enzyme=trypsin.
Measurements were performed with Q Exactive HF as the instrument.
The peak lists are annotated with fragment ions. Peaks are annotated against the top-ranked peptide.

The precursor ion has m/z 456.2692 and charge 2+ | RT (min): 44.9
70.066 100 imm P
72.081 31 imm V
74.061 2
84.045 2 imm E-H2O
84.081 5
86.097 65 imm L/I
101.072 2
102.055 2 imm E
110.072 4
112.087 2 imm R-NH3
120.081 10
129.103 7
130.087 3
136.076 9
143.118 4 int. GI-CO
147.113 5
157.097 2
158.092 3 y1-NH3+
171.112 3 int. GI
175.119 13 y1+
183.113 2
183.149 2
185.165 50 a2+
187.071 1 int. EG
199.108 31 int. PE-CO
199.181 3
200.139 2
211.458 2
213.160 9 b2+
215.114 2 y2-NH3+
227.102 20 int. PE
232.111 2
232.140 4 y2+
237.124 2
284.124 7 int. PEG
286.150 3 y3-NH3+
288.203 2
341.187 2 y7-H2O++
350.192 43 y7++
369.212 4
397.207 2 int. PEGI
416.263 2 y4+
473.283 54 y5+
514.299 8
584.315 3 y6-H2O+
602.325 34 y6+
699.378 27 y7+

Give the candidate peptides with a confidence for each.
1) LVPEGIAGR	99%